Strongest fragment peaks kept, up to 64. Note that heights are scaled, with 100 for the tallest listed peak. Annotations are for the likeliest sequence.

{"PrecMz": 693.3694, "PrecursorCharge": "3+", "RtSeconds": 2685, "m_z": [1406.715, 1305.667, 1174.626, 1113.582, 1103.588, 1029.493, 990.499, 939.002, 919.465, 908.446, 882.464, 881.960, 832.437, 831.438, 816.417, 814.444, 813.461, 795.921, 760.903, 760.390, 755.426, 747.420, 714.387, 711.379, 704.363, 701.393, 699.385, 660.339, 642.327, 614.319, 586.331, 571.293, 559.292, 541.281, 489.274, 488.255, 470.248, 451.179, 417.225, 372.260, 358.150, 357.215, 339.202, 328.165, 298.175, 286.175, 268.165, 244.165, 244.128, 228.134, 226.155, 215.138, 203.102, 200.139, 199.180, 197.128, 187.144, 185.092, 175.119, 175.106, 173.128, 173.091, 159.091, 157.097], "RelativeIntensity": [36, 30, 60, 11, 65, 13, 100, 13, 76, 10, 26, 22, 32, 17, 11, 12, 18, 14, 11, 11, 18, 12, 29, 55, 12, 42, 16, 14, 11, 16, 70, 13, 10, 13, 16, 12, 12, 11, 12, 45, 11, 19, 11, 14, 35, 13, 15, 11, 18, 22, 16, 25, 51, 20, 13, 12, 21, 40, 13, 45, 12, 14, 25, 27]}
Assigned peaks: 173.091 int TA, 175.106 a(2), 185.092 b(2)-H2O, 187.144 int TL-CO, 197.128 int TL-H2O, 203.102 b(2), 215.138 int TL, 226.155 int PK, 244.128 int TAA, 268.165 int LTA-H2O, 286.175 int LTA, 298.175 b(3)-H2O, 357.215 int LTAA, 372.260 y(3), 701.393 y(7), 755.426 b(8)-H2O, 760.390 y(15) 2+, 795.921 y(16) 2+, 831.438 y(17) 2+, 832.437 y(8), 881.960 y(18) 2+, 882.464 y(18) 2+ M+1, 919.465 y(9), 990.499 y(10), 1103.588 y(11), 1174.626 y(12), 1305.667 y(13), 1406.715 y(14)
Top candidate: TTLTAALTMALASMGNSAPKK
Estimated probability: 0.99
Mods: none; Elemental formula: C88H156N24O29S2; Mass error: -2.3 ppm; Bonds covered: 14 of 20; Precursor neutral mass: 2077.086 Da; Residues whose order the peaks leave open: G15-A18, P19-K21

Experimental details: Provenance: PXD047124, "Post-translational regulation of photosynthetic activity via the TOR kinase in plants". Organism: Nicotiana benthamiana. The sample: material: leaf; treatment: vehicle (DMSO). Proteolytic enzyme: trypsin. Instrument used: Q Exactive. Fragmentation used: HCD.